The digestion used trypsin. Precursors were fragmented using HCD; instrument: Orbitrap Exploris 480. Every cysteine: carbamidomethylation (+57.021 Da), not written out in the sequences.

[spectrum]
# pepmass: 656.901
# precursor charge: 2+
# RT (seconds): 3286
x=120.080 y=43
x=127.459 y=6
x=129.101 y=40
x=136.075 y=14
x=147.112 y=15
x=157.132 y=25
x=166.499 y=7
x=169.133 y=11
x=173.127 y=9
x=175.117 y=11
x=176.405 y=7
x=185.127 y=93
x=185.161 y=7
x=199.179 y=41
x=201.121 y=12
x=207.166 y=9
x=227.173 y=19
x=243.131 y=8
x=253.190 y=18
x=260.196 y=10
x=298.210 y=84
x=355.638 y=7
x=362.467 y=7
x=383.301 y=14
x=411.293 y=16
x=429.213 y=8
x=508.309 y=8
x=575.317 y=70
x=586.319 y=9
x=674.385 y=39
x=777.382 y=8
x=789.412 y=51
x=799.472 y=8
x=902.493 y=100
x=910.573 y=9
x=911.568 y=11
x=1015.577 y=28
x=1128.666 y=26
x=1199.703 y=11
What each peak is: 129.101 is y1-H2O+, 147.112 is y1+, 157.132 is a2+, 185.127 is b2+, 199.179 is LI-CO internal, 227.173 is LI internal, 260.196 is y2+, 298.210 is b3+, 383.301 is a4+, 411.293 is b4+, 429.213 is PSML internal, 575.317 is y5+, 674.385 is y6+, 789.412 is y7+, 902.493 is y8+, 1015.577 is y9+, 1128.666 is y10+, 1199.703 is y11+
Candidate: IALILDVPSMLK
Probability: 99%
PTMs: none | Formula: C61H109N13O16S | Monoisotopic mass: 1311.7836 Da | Intensity explained: 75% | Cleavages seen: 9 of 11 | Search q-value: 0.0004 | Order taken from the database: P8-M10